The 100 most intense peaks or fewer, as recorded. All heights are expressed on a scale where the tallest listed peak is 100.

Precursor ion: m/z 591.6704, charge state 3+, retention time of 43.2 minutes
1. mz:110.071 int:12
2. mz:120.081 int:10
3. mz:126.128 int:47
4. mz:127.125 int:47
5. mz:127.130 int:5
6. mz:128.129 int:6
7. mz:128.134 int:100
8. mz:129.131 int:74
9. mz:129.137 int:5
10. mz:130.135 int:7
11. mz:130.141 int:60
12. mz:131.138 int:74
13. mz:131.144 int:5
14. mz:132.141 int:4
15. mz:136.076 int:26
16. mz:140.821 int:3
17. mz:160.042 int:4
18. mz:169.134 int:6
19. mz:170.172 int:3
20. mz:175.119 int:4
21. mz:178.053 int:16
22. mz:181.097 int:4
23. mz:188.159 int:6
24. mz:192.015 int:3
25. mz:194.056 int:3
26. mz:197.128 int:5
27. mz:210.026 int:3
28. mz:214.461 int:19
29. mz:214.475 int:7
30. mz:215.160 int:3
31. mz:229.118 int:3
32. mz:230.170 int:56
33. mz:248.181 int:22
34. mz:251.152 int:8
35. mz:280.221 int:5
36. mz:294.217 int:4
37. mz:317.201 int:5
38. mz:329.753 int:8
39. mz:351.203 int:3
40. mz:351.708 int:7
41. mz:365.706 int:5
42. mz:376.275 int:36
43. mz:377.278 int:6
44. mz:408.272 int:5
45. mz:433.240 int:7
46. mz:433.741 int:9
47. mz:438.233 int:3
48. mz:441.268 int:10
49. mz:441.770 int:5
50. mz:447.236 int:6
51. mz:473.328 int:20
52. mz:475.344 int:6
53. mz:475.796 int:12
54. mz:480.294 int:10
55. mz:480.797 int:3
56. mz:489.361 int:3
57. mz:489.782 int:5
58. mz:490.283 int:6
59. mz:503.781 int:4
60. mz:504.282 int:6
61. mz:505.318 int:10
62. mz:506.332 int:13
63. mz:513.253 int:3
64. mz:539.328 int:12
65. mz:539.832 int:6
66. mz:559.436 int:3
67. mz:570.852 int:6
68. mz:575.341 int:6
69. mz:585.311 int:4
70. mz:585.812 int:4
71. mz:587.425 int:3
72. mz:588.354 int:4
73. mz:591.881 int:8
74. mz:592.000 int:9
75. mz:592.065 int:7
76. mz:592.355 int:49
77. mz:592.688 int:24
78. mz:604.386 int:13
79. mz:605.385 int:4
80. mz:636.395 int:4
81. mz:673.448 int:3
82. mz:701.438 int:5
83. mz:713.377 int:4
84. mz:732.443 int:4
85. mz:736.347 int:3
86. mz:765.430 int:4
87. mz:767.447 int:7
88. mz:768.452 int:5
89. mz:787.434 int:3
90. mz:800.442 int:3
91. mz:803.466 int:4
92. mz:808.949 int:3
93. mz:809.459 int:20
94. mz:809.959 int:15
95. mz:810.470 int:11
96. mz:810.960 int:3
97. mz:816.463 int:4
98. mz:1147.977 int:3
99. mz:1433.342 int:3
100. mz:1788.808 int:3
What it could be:
1. (tmt)-RDQTYLYVEK(tmt) (confidence 0.99)
Mods: a TMT 6/10/11-plex tag on the N-terminus and a TMT 6/10/11-plex tag on K10; Elemental formula: C75[13C]8H131N17[15N]2O23; Theoretical neutral mass: 1771.9874 Da; Precursor mass error: +1.1 ppm; Matched intensity: 55%; Backbone bonds with an ion: 7 of 9; Measured neutral mass: 1771.989 Da; Stretches of unproven order: R1-D2, Q3-T4
Fragment ions:
ion	m/z
reporter	128.134
reporter	129.131
reporter	131.138
reporter	130.141
whole tag	230.170
reporter	127.125
reporter	126.128
y1	376.275
immonium Y	136.076
y3	604.386
y2	505.318
b2^2+	251.152
reporter	130.135
y4	767.447
y1 M+1	377.278
b5^2+	447.236
reporter	128.129
reporter	127.130
y4 M+1	768.452
b4^2+	365.706
reporter	129.137
reporter	131.144
y3 M+1	605.385
b7^2+ M+1	585.812
reporter M+1	132.141
b7^2+	585.311
b6^2+	503.781
b4-NH3	713.377
b5-H2O^2+	438.233

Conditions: Digested with trypsin.